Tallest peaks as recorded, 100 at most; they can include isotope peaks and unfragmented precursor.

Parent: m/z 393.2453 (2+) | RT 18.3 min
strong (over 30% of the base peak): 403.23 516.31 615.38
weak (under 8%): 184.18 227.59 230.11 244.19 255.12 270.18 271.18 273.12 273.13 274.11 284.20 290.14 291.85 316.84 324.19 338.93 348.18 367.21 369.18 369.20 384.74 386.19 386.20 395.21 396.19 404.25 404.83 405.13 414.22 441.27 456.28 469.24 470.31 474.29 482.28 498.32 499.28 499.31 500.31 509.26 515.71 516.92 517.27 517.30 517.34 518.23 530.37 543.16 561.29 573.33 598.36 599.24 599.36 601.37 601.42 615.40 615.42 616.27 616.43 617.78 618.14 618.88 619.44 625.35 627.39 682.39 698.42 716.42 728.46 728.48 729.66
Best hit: GLVLIDR (prob. 99%)
Modified residues: none
Monoisotopic mass: 784.4807 Da
Error: -5.9 ppm
Share of listed intensity explained: 81%
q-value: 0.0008
From protein: Large ribosomal subunit protein uL2 (rplB, Q9A8V0)
Residues: 15-21
Protein's organism: Caulobacter vibrioides
Fragment ions: y2 (290.14) | y3 (403.23) | y4 (516.31) | y5 (615.38) | y6 (728.46) | b3 (270.18) | y2-NH3 (273.12) | y3-NH3 (386.20) | y4-NH3 (499.28) | y5-NH3 (598.36) | internal-VLID (441.27) | b3 M+1 (271.18)

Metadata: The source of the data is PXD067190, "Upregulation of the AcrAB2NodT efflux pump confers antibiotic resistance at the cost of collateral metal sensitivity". The sample derives from Caulobacter vibrioides. Experimental condition: material: whole cells (total protein fraction). Digestion of the proteins employed trypsin. Run on timsTOF Pro.